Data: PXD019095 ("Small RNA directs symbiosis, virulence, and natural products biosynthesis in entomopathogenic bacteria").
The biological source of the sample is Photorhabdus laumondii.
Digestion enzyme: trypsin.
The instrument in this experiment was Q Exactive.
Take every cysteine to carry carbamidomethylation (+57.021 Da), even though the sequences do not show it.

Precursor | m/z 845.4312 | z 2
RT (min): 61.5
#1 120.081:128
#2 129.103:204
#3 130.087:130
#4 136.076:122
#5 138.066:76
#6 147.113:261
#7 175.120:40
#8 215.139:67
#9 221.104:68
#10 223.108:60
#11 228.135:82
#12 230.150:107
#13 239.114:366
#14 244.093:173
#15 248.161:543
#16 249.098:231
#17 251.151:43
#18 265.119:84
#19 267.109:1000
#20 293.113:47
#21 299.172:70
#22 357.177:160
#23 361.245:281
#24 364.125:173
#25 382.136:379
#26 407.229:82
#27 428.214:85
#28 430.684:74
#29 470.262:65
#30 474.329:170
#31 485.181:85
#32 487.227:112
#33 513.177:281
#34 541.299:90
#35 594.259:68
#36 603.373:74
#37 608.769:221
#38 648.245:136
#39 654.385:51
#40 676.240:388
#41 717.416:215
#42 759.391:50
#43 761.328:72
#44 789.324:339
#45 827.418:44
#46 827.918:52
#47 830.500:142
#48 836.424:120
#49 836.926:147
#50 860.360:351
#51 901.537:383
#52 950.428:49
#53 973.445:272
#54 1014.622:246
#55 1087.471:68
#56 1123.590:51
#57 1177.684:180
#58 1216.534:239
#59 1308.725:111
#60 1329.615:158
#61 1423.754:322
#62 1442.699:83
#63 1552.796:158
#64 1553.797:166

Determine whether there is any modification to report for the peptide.
No reportable modification.

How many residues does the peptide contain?
14 residues.

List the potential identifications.
#1 HEDMYIAINELLTK	confident

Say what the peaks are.
129.103 y(1)-H2O | 130.087 y(1)-NH3 | 136.076 imm. Y | 147.113 y(1) | 215.139 int(LT) | 228.135 int(IN) | 230.150 y(2)-H2O | 239.114 a(2) | 244.093 int(NE) | 248.161 y(2) | 249.098 b(2)-H2O | 267.109 b(2) | 299.172 int(AIN) | 357.177 int(INE) | 361.245 y(3) | 364.125 b(3)-H2O | 382.136 b(3) | 428.214 int(AINE) | 430.684 b(7)^2 | 470.262 int(INEL) | 474.329 y(4) | 485.181 a(4) | 487.227 b(8)^2 | 513.177 b(4) | 603.373 y(5) | 608.769 b(10)^2 | 648.245 a(5) | 676.240 b(5) | 717.416 y(6) | 761.328 a(6) | 789.324 b(6) | 830.500 y(7) | 836.424 parent-H2O^2 | 836.926 parent-H2O^2 M+1 | 860.360 b(7) | 901.537 y(8) | 973.445 b(8) | 1014.622 y(9) | 1177.684 y(10) | 1216.534 b(10) | 1308.725 y(11) | 1329.615 b(11) | 1423.754 y(12) | 1442.699 b(12) | 1552.796 y(13) | 1553.797 y(13) M+1

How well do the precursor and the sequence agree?
Taking 845.4295 as the calculated m/z, the error equals +2.1 ppm.